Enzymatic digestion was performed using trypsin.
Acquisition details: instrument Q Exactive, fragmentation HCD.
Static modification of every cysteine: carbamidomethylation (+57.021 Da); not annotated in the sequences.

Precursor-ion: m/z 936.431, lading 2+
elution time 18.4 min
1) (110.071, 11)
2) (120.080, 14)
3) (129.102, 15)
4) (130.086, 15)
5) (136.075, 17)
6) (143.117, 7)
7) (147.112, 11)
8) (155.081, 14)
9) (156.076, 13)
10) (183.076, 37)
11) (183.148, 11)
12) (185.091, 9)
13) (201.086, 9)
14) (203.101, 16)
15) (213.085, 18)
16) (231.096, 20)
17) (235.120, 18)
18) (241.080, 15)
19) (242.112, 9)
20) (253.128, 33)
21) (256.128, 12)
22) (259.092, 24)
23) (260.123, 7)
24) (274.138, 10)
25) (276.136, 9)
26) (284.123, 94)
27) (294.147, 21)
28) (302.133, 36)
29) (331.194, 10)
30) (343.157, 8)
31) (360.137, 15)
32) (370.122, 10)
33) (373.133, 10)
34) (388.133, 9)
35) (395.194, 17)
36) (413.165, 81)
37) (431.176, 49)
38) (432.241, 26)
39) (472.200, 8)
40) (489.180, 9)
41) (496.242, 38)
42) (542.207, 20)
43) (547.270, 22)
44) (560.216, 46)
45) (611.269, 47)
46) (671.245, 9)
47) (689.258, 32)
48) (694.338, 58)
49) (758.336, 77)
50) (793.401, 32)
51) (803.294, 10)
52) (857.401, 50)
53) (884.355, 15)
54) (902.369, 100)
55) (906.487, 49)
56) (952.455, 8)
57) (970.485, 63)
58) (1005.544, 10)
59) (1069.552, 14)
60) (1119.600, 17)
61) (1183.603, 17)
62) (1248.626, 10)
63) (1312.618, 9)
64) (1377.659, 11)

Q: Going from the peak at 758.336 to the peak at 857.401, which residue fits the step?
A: The observed gap, 99.065, agrees with the residue mass of valine (V), 99.068.

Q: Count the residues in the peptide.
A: 16 amino acid residues.

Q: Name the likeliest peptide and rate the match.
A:
* [Acetyl]-SATEEENVLVFDTTM[Oxidation]K: 99%

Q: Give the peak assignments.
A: 147.112 y1, 294.147 y2, 395.194 y3, 496.242 y4, 611.269 y5, 758.336 y6, 857.401 y7, 970.485 y8, 1069.552 y9, 1183.603 y10, 201.086 b2, 302.133 b3, 431.176 b4, 560.216 b5, 689.258 b6, 803.294 b7, 902.369 b8, 129.102 y1-H2O, 130.086 y1-NH3, 276.136 y2-H2O, 331.194 y3-CH4SO, 432.241 y4-CH4SO, 547.270 y5-CH4SO, 694.338 y6-CH4SO, 793.401 y7-CH4SO, 906.487 y8-CH4SO, 1119.600 y10-CH4SO, 183.076 b2-H2O, 284.123 b3-H2O, 413.165 b4-H2O, 542.207 b5-H2O, 671.245 b6-H2O, 884.355 b8-H2O, 274.138 a3, 185.091 internal-TT-H2O, 203.101 internal-TT, 213.085 internal-TE-H2O, 231.096 internal-TE, 241.080 internal-EE-H2O, 259.092 internal-EE, 343.157 internal-ENV, 360.137 internal-TEE, 370.122 internal-EEE-H2O, 373.133 internal-EEN, 388.133 internal-EEE, 472.200 internal-EENV, 489.180 internal-TEEE, 120.080 imm(F)

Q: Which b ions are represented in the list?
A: b2, b3, b4, b5, b6, b7 and b8.

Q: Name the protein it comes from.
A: Eukaryotic translation initiation factor 2 subunit 2 (eif2s2, Q54T27, Dictyostelium discoideum), residues 2 to 17.

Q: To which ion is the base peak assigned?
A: The peak at m/z 902.369 is b8: the first 8 residues (SATEEENV), charge 1+.